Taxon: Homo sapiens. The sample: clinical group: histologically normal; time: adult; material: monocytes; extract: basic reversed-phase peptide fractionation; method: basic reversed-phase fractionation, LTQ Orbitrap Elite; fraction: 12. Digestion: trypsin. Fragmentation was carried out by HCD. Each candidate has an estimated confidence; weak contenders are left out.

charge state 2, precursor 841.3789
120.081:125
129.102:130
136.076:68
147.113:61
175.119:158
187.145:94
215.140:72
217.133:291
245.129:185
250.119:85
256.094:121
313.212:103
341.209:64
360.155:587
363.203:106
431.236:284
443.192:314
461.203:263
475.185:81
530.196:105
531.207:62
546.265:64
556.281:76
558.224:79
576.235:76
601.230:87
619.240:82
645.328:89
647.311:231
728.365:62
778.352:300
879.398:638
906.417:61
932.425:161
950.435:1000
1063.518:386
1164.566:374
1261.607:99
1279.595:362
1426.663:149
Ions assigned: Imm-F at 120.081 | y1 at 175.119 | int TL-28 at 187.145 | int TL at 215.140 | int PF-28 at 217.133 | int PF at 245.129 | b2 at 256.094 | int PFD at 360.155 | y3 at 431.236 | int PFDT at 461.203 | y4 at 546.265 | b5-18 at 601.230 | b5 at 619.240 | int PFDTLA at 645.328 | y5 at 647.311 | y6 at 778.352 | y7 at 879.398 | y8-18 at 932.425 | y8 at 950.435 | y9 at 1063.518 | y10 at 1164.566 | y11 at 1279.595 | y12 at 1426.663
Suggested sequence: (+43.01)-DPFDTLATMTDQQR - 0.99
Mods: carbamylation on the N-terminus | Elemental formula: C69H108N20O27S | Theoretical neutral mass: 1680.7413 Da | Error: +1.1 ppm | Matched intensity: 79% | Cleavages seen: 11 of 13 | From protein: Zinc finger RNA-binding protein (ZFR, Q96KR1)